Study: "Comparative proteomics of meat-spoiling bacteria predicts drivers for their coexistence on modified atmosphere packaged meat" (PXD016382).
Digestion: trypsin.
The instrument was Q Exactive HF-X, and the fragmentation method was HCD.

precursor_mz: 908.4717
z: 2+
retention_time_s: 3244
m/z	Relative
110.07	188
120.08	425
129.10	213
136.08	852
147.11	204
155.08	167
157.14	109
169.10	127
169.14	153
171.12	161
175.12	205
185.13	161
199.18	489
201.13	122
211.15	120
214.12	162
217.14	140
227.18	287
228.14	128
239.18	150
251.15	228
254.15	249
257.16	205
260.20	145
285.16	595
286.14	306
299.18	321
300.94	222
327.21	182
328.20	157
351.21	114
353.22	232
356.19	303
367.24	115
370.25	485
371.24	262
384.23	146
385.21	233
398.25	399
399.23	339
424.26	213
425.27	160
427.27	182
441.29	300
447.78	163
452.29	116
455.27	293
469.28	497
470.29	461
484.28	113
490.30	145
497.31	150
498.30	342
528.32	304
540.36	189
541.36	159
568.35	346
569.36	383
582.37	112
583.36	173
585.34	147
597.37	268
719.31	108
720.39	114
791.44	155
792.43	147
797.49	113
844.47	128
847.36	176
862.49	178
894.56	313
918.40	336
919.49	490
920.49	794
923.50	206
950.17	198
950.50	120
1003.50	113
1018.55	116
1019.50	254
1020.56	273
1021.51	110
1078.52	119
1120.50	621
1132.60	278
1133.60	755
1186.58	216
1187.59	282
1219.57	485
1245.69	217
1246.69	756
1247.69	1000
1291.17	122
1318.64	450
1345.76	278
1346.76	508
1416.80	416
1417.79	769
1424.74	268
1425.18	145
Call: GLDIVVVTTAQNDEEGR (0.90)
Monoisotopic mass: 1814.9010 Da | Error: +15.3 ppm | Intensity explained: 15% | From protein: Large ribosomal subunit protein uL5 (rplE, A0AB35G0G1) | Residues: 152-168 | Taxon: Leuconostoc gelidum | Neutral mass: 1814.929 Da
Ion assignments: 175.12 y1 | 719.31 y6 | 847.36 y7 | 918.40 y8 | 1120.50 y10 | 1219.57 y11 | 1318.64 y12 | 171.12 b2 | 286.14 b3 | 399.23 b4 | 498.30 b5 | 597.37 b6 | 797.49 b8 | 371.24 a4
Apparently also in the isolation window: LAGGVAVINVGAATETELK, charge 2, m/z 907.02; its peaks: 147.11 y1 | 185.13 b2 | 260.20 y2 | 299.18 b4 | 398.25 b5 | 490.30 y4 | 568.35 b7 | 720.39 y6 | 894.56 b10 | 919.49 y9 | 1132.60 y11 | 1245.69 y12